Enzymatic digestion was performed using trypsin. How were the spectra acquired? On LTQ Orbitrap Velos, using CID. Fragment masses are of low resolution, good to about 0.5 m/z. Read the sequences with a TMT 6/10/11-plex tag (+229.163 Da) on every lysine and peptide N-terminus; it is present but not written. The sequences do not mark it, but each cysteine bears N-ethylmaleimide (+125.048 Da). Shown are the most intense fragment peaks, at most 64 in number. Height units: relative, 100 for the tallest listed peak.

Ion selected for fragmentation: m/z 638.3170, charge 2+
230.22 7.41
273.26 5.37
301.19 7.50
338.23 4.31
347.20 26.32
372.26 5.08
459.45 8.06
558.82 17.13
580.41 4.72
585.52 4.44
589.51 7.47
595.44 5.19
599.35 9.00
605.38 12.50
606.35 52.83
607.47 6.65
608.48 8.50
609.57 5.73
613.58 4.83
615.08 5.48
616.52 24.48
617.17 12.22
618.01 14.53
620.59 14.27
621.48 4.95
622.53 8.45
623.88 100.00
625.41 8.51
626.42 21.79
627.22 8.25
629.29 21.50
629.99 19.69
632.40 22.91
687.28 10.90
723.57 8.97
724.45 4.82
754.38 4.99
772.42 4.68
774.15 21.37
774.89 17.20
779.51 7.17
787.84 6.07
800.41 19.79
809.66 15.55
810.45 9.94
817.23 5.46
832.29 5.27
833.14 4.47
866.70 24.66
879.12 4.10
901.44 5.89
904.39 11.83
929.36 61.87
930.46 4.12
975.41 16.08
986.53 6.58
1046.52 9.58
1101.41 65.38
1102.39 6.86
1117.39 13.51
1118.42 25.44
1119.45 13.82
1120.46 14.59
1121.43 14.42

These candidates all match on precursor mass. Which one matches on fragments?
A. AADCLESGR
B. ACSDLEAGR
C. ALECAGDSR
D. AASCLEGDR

The peptide is AASCLEGDR (D). The matched b and y ions number 5 for A, 5 for B, 3 for C and 13 for D.

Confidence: 99%
Peak assignments:
* 273.26 = a1
* 301.19 = b1
* 347.20 = y3
* 372.26 = b2
* 629.29 = prec-H2O(2+)
* 687.28 = b4
* 772.42 = a5
* 800.41 = b5
* 817.23 = y6
* 901.44 = a6
* 904.39 = y7
* 929.36 = b6
* 930.46 = b6 13C
* 975.41 = y8
* 986.53 = b7
* 1101.41 = b8
* 1102.39 = b8 13C